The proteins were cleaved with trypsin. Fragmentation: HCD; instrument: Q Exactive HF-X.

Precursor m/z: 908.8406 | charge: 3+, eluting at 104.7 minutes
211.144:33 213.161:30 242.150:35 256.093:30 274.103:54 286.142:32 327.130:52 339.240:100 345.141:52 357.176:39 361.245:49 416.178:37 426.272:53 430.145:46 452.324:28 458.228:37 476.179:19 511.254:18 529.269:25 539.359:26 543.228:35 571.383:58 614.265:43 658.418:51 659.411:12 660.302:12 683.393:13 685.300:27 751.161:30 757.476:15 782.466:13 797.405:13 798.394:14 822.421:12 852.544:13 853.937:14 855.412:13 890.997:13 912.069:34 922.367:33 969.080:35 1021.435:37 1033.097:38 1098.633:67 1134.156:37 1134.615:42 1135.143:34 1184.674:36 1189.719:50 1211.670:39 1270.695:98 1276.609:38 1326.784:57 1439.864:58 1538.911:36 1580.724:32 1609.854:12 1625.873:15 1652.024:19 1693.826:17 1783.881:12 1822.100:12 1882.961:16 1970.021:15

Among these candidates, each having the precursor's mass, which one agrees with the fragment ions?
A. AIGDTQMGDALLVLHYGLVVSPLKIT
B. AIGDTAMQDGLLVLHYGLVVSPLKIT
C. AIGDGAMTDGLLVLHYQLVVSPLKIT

B
Matched b and y ions: 15 for A, 21 for B and 8 for C.

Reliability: almost certain, 99%
Labelled peaks: internal PL at 211.14; internal LV at 213.16; b3 at 242.15; internal GDT-H2O at 256.09; internal GDT at 274.10; internal IGD at 286.14; internal PLK at 339.24; internal GDTA at 345.14; b4 at 357.18; y3 at 361.25; internal SPLK at 426.27; internal PLKI at 452.32; b5 at 458.23; b6-H2O at 511.25; b6 at 529.27; y5 at 571.38; y6 at 658.42; b7 at 660.30; y7 at 757.48; y18^2+ at 969.08; y19^2+ at 1033.10; y20^2+ at 1098.63; y21^2+ at 1134.16; y22^2+ at 1184.67; y11 at 1189.72; y24^2+ at 1270.70; y12 at 1326.78; y13 at 1439.86; y14 at 1538.91; y15 at 1652.02; y17 at 1822.10